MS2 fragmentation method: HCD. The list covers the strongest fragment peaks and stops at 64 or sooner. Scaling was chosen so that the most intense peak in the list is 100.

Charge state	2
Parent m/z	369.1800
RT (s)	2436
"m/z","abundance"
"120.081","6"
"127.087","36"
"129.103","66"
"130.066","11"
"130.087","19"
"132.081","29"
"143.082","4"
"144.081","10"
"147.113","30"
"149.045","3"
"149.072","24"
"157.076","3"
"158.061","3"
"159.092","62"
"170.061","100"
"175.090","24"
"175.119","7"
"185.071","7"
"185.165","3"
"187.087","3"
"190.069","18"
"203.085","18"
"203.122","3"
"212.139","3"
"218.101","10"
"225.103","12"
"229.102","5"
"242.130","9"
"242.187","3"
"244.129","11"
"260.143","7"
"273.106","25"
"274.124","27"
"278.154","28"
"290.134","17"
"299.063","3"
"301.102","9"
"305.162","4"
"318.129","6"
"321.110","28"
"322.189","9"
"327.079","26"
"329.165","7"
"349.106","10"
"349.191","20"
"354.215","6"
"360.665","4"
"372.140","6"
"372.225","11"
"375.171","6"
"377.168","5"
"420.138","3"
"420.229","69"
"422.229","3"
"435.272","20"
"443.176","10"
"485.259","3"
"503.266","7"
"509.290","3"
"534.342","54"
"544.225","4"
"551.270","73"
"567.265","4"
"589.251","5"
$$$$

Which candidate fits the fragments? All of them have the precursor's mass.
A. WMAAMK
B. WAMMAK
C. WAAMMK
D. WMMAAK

WMAAMK, option A. Matched b and y ions by option: 6 for A, 3 for B, 4 for C and 4 for D.

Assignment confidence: very strong
Matched peaks: 147.113 y(1); 278.154 y(2); 349.191 y(3); 420.229 y(4); 551.270 y(5); 318.129 b(2); 129.103 y(1)-H2O; 130.087 y(1)-NH3; 260.143 y(2)-H2O; 290.134 a(2); 360.665 precursor-NH3++; 274.124 int(MAA); 159.092 immonium W